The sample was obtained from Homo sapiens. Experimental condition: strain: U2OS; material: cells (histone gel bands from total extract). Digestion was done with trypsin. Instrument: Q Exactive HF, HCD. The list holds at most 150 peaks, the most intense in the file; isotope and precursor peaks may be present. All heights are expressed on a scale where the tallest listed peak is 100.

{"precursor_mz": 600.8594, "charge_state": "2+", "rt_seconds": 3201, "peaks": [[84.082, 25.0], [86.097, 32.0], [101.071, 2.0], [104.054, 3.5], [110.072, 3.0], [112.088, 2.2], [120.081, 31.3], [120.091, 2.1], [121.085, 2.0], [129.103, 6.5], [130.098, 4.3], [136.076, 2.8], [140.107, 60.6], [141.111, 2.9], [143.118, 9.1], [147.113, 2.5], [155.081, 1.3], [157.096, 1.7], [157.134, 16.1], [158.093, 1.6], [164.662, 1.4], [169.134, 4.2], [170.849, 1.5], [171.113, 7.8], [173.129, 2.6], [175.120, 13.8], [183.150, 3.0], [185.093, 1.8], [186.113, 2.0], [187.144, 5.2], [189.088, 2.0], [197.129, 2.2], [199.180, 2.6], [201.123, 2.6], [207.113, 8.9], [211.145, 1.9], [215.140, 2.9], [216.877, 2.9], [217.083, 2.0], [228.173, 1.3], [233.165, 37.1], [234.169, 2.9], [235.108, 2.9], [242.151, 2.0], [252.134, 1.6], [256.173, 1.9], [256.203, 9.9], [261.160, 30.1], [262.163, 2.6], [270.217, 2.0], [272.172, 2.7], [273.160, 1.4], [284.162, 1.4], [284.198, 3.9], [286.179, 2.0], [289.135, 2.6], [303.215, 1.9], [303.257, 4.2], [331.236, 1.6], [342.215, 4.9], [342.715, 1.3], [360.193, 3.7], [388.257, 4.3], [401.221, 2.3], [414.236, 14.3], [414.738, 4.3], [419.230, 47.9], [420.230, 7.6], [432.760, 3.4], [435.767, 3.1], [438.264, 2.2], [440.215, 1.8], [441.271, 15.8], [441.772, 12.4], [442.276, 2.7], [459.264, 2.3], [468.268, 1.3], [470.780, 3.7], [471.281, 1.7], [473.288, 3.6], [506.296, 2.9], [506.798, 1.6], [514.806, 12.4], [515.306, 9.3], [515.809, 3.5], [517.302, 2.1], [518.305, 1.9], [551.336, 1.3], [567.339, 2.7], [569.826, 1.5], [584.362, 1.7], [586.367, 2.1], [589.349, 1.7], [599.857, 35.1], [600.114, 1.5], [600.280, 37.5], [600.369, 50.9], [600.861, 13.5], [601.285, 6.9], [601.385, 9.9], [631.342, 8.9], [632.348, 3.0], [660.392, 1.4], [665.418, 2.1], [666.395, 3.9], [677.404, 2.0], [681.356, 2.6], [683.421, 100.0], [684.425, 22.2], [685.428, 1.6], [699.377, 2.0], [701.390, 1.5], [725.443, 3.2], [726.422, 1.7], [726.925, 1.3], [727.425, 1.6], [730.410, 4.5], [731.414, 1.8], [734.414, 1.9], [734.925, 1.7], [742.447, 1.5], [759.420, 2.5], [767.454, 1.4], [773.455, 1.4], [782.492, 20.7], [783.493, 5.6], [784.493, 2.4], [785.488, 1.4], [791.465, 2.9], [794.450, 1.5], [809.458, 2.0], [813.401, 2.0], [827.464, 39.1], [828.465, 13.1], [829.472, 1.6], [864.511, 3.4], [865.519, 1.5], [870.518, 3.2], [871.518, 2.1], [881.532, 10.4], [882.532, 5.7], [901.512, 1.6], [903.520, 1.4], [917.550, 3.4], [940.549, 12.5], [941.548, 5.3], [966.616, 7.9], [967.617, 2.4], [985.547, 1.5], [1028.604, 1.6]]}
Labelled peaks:
175.120 → y1 +R
473.288 → y4 +GK[+56.0262]G
586.367 → y5 +L
683.421 → y6 +P
342.215 → y6++
782.492 → y7 +V
966.616 → y8 +K[+56.0262]
235.108 → b2 +SF
419.230 → b3 +K[+56.0262]
158.093 → y1-NH3
666.395 → y6-NH3
401.221 → b3-H2O
767.454 → b7-H2O
207.113 → a2
600.861 → p++
86.097 → L/I immonium
112.088 → R-NH3 immonium
120.081 → F immonium
121.085 → F immonium isotope
342.715 → y6++ isotope
420.230 → b3 isotope
684.425 → y6 isotope
685.428 → y6 2nd isotope
783.493 → y7 isotope
784.493 → y7 2nd isotope
967.617 → y8 isotope
ID: SFK[+56.0262]VPLGK[+56.0262]GR (90%)
Modifications: propionylation on K3 and propionylation on K8
Chemical formula: C56H93N15O14
Error: +1.3 ppm
Share of listed intensity explained: 32%
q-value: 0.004
Protein's organism: Homo sapiens
Neutral mass: 1199.704 Da